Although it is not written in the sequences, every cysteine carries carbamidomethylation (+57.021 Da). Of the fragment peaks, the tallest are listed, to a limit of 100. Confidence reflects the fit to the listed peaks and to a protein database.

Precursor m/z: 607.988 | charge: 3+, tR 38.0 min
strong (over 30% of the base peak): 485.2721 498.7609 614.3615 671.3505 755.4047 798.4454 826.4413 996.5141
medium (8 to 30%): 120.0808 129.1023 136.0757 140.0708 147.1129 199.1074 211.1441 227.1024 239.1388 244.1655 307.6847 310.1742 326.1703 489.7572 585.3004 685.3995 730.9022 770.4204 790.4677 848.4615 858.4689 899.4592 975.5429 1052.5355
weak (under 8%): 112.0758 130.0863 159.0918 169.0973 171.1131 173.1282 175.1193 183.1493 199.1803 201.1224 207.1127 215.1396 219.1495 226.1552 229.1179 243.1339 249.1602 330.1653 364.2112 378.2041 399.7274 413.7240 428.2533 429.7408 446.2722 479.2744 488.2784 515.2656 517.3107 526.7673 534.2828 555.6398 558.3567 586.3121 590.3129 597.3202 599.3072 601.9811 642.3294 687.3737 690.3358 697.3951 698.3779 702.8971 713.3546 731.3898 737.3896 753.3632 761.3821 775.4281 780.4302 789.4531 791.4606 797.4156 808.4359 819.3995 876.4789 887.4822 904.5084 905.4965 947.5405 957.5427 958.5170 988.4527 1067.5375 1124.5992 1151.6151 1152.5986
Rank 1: ERIGELGAPEVWGPSPK (confidence 99%)
PTMs: none | Calculated monoisotopic mass: 1820.9421 Da | Explained intensity: 58% | Backbone bonds with an ion: 11 of 16 | Neutral mass: 1820.942 Da
Fragment assignments:
m/z 129.1023: y1-H2O
m/z 130.0863: y1-NH3
m/z 147.1129: y1
m/z 159.0918: immonium W
m/z 169.0973: int AP
m/z 171.1131: int IG
m/z 199.1074: int PE-CO
m/z 201.1224: int EV-CO
m/z 215.1396: int EL-CO
m/z 226.1552: y2-H2O
m/z 227.1024: int PE
m/z 229.1179: int EV
m/z 243.1339: int EL
m/z 244.1655: y2
m/z 326.1703: int PEV
m/z 378.2041: b7^2
m/z 413.7240: b8^2
m/z 428.2533: y4
m/z 485.2721: y5
m/z 489.7572: y9-H2O^2
m/z 498.7609: y9^2
m/z 526.7673: b10^2
m/z 534.2828: y10^2
m/z 585.3004: b5
m/z 601.9811: precursor-H2O^3
m/z 671.3505: y6
m/z 698.3779: b6
m/z 737.3896: b7-H2O
m/z 755.4047: b7
m/z 770.4204: y7
m/z 798.4454: a8
m/z 808.4359: b8-H2O
m/z 826.4413: b8
m/z 899.4592: y8
m/z 996.5141: y9
m/z 1052.5355: b10
m/z 1151.6151: b11
Apparently also in the isolation window: VFKTEVATVYAPALSAR (3+), giving y1 175.1193, y4 446.2722, y5 517.3107, y6 614.3615, y7 685.3995, y8 848.4615, b8 876.4789

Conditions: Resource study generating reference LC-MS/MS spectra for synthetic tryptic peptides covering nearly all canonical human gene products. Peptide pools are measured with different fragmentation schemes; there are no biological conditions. Recorded for this sample: run type: standard. Ion dissociation was performed by HCD. Sample: chemically synthesised peptides.